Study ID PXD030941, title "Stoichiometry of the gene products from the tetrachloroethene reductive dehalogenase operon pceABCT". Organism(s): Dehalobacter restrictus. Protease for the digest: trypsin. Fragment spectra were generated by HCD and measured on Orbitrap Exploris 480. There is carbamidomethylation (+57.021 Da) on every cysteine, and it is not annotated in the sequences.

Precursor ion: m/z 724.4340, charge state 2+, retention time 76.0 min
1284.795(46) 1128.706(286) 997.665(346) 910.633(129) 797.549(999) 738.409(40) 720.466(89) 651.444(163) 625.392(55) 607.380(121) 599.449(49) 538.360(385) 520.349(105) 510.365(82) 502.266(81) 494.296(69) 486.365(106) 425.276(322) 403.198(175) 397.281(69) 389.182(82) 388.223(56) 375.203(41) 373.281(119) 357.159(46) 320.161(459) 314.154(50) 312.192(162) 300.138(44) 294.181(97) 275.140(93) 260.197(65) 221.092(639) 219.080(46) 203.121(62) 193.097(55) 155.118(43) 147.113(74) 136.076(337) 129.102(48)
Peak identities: [(147.11, "y1 +K"), (260.20, "y2 +I"), (373.28, "y3 +L"), (486.37, "y4 +L"), (599.45, "y5 +L"), (797.55, "y7 +PT"), (910.63, "y8 +I"), (997.67, "y9 +S"), (1128.71, "y10 +M"), (1284.80, "y12 +GV"), (221.09, "b2 +YG"), (320.16, "b3 +V"), (129.10, "y1-H2O"), (193.10, "a2"), (219.08, "int. MS"), (294.18, "int. IPT-H2O"), (312.19, "int. IPT"), (425.28, "int. IPTL"), (538.36, "int. PTLLL"), (651.44, "int. PTLLLI"), (136.08, "imm(Y)")]
Rank 1: YGVMSIPTLLLIK (confident, 99%)
Modified residues: none | Precursor mass error: +1.0 ppm | Bonds covered: 11 of 12 | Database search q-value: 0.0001 | From protein: Thioredoxin (trxA, A0A857DJF5) | Protein positions: 72-84 | Observed mass: 1446.853 Da